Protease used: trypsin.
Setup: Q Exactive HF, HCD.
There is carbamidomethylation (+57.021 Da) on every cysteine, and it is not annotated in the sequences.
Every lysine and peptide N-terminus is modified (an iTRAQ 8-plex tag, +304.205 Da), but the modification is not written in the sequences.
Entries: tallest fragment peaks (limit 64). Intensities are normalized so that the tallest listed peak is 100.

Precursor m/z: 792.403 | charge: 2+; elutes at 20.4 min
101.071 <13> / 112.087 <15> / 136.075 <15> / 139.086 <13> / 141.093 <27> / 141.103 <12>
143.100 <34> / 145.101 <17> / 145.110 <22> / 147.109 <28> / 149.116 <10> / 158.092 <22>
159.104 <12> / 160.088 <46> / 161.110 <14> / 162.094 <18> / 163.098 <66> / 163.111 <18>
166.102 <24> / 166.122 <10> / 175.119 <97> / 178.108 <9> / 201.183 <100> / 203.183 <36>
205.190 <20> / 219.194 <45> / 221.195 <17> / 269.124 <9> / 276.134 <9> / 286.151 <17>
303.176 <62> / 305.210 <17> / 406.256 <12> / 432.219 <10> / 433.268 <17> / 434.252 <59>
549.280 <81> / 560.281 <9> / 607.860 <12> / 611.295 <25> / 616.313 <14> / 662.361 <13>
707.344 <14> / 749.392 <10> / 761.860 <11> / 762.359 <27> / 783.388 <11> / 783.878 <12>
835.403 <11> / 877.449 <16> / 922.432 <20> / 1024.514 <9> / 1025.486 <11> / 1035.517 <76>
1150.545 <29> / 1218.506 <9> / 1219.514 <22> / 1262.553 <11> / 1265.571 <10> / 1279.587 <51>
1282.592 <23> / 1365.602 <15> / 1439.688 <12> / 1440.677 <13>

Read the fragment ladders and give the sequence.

The precursor ion at m/z 792.403 carries charge 2+, so its neutral mass is 1582.791 Da.

y ladder, read from the C-terminal end, beginning with water plus a proton (19.018):
y1 175.119: +156.101 = R
y2 303.176: +128.057 = Q
y3 432.219: +129.043 = E
y4 560.281: +128.062 = Q
y5 707.344: +147.063 = F
y6 835.403: +128.059 = Q
y7 922.432: +87.029 = S
y8 1035.517: +113.085 = L/I
y9 1150.545: +115.028 = D
Step from the final y ion to the whole peptide (MH+): 433.25 = E with the terminal +304.21

b series (read from the N-terminus; start 1.007, a proton):
b1 434.252: +433.245 = E with the terminal +304.21
b2 549.280: +115.028 = D
b3 662.361: +113.081 = L/I
b4 749.392: +87.031 = S
b5 877.449: +128.057 = Q
b6 1024.514: +147.065 = F

EDLSQFQEQR, calculated mass 1582.789 Da, is the peptide that was matched. The ladders do not distinguish L from I.

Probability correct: 99%
Fragment matches:
mz,ion
175.119,y1
549.280,b2
1035.517,y8
303.176,y2
434.252,b1
1150.545,y9
158.092,y1-NH3
922.432,y7
286.151,y2-NH3
305.210,whole tag
877.449,b5
112.087,R-NH3 immonium
707.344,y5
662.361,b3
101.071,Q immonium
406.256,a1
783.878,prec-NH3++
835.403,y6
783.388,prec-H2O++
749.392,b4
432.219,y3
560.281,y4
1024.514,b6